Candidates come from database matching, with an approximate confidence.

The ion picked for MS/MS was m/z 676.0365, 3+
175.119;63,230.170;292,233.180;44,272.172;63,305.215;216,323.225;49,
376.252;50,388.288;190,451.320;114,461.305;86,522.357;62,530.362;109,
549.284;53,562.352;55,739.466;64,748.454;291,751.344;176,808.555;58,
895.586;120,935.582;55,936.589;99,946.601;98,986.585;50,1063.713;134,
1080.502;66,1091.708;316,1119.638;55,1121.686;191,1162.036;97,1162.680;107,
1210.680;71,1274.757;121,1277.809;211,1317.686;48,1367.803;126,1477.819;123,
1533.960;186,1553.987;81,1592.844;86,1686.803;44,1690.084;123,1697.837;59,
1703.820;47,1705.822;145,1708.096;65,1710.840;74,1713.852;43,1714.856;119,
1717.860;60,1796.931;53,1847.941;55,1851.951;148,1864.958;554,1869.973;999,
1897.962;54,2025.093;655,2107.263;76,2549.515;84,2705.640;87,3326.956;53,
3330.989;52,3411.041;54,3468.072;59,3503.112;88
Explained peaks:
  175.119 y1
  272.172 y2
  946.601 y5
  1162.680 y7
  1477.819 y10
  1592.844 y11
  549.284 b2
  751.344 b4
  1080.502 b7
  305.215 cleaved tag
Putative IDs:
1. [TMTpro]-EDSDLSELEK[TMTpro]PR: 0.90
Formula: C74[13C]14H146N18[15N]4O31 | Calculated monoisotopic mass: 2025.0875 Da | Error: +0.1 ppm | Bond coverage: 7 of 11 | Source protein: Isoform 3 of Sister chromatid cohesion protein PDS5 homolog B (Pds5b, Q6TRW4-3) | Residues: 1202-1213 | Precursor neutral mass: 2025.088 Da

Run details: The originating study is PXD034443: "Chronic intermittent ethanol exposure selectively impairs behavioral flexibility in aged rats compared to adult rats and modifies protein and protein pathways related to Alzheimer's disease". Sample origin: Rattus norvegicus. Conditions of this sample: material: hippocampus; time: young adult (8 weeks old at start); tmt mix: ethanol gavage and water gavage rats; fraction: 11. enzyme=trypsin. Acquisition was done on Q Exactive HF.